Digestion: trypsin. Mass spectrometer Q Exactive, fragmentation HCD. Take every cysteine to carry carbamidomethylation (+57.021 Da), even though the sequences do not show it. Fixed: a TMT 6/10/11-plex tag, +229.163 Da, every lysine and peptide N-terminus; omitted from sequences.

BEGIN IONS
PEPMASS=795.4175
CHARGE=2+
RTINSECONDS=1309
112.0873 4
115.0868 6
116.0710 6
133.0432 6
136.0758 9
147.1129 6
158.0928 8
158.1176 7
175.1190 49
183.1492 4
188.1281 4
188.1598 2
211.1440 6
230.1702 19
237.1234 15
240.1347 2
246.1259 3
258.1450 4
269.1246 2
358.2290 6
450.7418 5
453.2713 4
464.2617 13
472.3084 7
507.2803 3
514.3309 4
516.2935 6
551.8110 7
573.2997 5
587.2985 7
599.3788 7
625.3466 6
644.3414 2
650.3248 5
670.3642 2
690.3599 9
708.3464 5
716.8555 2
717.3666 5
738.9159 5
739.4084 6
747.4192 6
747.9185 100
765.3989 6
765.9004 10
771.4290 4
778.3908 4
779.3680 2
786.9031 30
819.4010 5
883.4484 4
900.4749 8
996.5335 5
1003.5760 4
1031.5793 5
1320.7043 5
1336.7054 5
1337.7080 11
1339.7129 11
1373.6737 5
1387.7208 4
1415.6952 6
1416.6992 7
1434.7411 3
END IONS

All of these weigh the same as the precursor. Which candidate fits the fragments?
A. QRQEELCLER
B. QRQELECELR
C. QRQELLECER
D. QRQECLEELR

Answer: A
Number of matched b and y ions: 10 for A, 8 for B, 6 for C and 7 for D.

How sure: 0.99
Assignments: 175.1190 y1, 786.9031 p-NH3++, 230.1702 whole tag, 690.3599 y5, 158.0928 y1-NH3, 900.4749 b5, 587.2985 b7++, 358.2290 b1, 133.0432 immonium C(cam), 819.4010 y6, 450.7418 b5++, 996.5335 b6-NH3, 883.4484 b5-NH3, 771.4290 b4, 112.0873 immonium R-NH3, 514.3309 b2, 507.2803 b6++